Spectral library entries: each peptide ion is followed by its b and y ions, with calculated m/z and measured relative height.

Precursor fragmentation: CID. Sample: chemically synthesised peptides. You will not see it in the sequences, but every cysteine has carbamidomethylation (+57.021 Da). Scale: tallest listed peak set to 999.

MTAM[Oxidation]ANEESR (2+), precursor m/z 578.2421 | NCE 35
175.12 (50) y1 / 233.10 (210) b2 / 262.15 (300) y2 / 304.13 (140) b3 / 353.16 (40) y6++ /
391.19 (300) y3 / 426.68 (130) y7++ / 451.17 (330) b4 / 462.20 (799) y8++ / 512.72 (470) y9++ /
520.24 (280) y4 / 522.21 (170) b5 / 634.28 (629) y5 / 636.25 (90) b6 / 705.32 (999) y6 /
765.29 (70) b7 / 852.35 (569) y7 / 894.33 (100) b8 / 923.39 (979) y8 / 981.37 (40) b9 /
1024.44 (150) y9

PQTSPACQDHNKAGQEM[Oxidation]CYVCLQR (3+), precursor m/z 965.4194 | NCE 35
327.17 (67) b3 / 414.20 (89) b4 / 416.26 (44) y3 / 573.25 (44) y8++ / 576.29 (244) y4 /
675.36 (133) y5 / 682.80 (67) b12++ / 718.32 (155) b13++ / 730.31 (44) y11++ / 746.83 (67) b14++ /
765.83 (44) y12++ / 810.86 (178) b15++ / 829.88 (178) y13++ / 838.42 (155) y6 / 870.38 (44) b8 /
875.38 (200) b16++ / 886.90 (244) y14++ / 948.90 (222) b17++ / 955.43 (511) y15++ / 985.40 (155) b9 /
998.45 (155) y7 / 1012.94 (67) y16++ / 1028.92 (22) b18++ / 1076.97 (44) y17++ / 1110.45 (44) b19++ /
1122.46 (133) b10 / 1145.49 (178) y8 / 1156.98 (155) y18++ / 1159.98 (200) b20++ / 1192.50 (89) y19++ /
1236.51 (67) b11 / 1240.00 (44) b21++ / 1241.03 (955) y20++ / 1274.53 (111) y9 / 1284.55 (466) y21++ /
1296.54 (67) b22++ / 1335.07 (999) y22++ / 1360.57 (89) b23++ / 1364.60 (22) b12 / 1402.59 (22) y10 /
1459.61 (200) y11 / 1530.65 (155) y12 / 1909.85 (22) y15

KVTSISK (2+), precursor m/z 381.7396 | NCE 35
147.11 (115) y1 / 228.17 (38) b2 / 234.14 (77) y2 / 434.26 (77) y4 / 529.33 (77) b5 /
535.31 (999) y5 / 616.37 (154) b6 / 634.38 (999) y6

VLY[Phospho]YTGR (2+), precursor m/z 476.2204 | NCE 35
213.16 (150) b2 / 232.14 (20) y2 / 333.19 (40) y3 / 426.69 (270) y6++ / 456.19 (90) b3 /
496.25 (110) y4 / 619.25 (20) b4 / 720.30 (10) b5 / 739.28 (999) y5 / 852.37 (60) y6

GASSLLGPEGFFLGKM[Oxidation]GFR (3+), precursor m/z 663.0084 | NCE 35
416.21 (60) b5 / 529.30 (120) b6 / 586.32 (30) b7 / 701.35 (170) y12++ / 729.86 (999) y13++ /
731.39 (260) b15++ / 786.41 (669) y14++ / 842.95 (70) y15++ / 886.46 (80) y16++ / 929.98 (60) y17++

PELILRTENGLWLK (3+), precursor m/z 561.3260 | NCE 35
227.10 (90) b2 / 260.20 (10) y2 / 340.19 (50) b3 / 361.73 (10) b6++ / 446.28 (20) y3 /
453.27 (20) b4 / 476.78 (20) b8++ / 533.80 (60) b9++ / 615.35 (150) y10++ / 616.38 (20) y5 /
618.85 (10) b11++ / 671.90 (150) y11++ / 711.89 (50) b12++ / 728.44 (999) y12++ / 730.42 (30) y6 /
768.43 (20) b13++ / 792.96 (170) y13++ / 960.51 (10) y8 / 1236.69 (10) b11

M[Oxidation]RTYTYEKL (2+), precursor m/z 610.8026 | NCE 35
260.20 (139) y2 / 389.24 (42) y3 / 481.21 (14) b7++ / 545.26 (42) b8++ / 552.30 (42) y4 /
568.25 (55) b4 / 653.35 (14) y5 / 669.30 (125) b5 / 832.37 (347) b6 / 917.46 (14) y7 /
961.41 (999) b7 / 1089.50 (42) b8